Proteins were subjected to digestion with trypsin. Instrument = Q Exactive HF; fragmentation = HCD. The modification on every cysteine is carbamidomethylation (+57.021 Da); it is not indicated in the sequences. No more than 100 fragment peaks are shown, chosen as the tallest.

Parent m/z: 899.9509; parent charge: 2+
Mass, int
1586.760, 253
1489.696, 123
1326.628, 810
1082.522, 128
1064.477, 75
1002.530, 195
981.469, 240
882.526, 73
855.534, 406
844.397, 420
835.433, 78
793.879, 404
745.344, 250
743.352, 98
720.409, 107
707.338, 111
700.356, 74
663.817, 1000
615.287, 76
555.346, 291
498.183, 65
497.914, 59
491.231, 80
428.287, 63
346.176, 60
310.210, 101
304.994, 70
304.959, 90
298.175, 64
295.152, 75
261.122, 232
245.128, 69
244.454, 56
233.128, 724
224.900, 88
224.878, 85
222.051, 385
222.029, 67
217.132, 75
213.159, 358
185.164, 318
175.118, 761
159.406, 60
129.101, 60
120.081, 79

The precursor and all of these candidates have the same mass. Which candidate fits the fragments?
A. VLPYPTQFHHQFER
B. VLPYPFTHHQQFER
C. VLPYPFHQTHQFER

Selected: B, VLPYPFTHHQQFER.

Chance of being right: 0.99
Peak annotations: 120.081 immonium F, 175.118 y1, 185.164 a2, 213.159 b2, 217.132 internal PF-CO, 233.128 internal PY-CO, 245.128 internal PF, 261.122 internal PY, 310.210 b3, 346.176 internal PFT, 491.231 y7^2, 615.287 y9^2, 663.817 y10^2, 707.338 y5, 743.352 internal PYPFTH, 745.344 y11^2, 793.879 y12^2, 844.397 y6, 981.469 y7, 1082.522 y8, 1326.628 y10, 1489.696 y11, 1586.760 y12